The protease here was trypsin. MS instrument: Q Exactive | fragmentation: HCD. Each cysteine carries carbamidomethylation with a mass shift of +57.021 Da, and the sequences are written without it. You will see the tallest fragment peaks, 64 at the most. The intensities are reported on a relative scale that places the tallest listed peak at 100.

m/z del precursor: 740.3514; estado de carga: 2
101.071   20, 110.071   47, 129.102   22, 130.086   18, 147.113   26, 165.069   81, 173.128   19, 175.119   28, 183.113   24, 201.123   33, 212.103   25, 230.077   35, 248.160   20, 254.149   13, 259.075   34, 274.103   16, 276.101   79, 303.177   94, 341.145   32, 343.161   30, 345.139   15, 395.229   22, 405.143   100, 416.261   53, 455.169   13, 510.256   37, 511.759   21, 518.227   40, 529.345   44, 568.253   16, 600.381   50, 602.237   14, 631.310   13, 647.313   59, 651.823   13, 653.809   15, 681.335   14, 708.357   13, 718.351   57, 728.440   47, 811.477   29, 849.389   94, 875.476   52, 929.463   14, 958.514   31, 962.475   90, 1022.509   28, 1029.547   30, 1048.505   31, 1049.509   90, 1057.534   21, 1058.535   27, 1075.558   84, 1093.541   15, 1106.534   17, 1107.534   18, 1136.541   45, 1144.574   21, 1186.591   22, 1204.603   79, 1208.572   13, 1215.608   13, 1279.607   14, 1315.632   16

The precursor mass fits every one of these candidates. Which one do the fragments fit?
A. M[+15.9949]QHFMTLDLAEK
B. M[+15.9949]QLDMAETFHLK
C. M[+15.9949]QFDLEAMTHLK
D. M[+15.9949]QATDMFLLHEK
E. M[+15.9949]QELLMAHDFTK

Pick E, M[+15.9949]QELLMAHDFTK.

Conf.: 0.99
Peak labels:
147.113	y1
248.160	y2
395.229	y3
510.256	y4
647.313	y5
718.351	y6
849.389	y7
962.475	y8
1075.558	y9
1204.603	y10
276.101	b2
405.143	b3
518.227	b4
631.310	b5
129.102	y1-18
130.086	y1-17
1058.535	y9-17
1186.591	y10-18
1315.632	y11-17
212.103	b2-64
259.075	b2-17
341.145	b3-64
708.357	p-64^2
455.169	int. MAHD
101.071	imm Q
110.071	imm H
Likely interfering peptide: ISADAM[+15.9949]M[+15.9949]QALLGAR (2+, m/z 740.37): y1 175.119, b2 201.123, y3 303.177, y4 416.261, y5 529.345, y6 600.381, y7 728.440, y8 875.476, y9 1022.509, y10 1093.541, y11 1208.572, y12 1279.607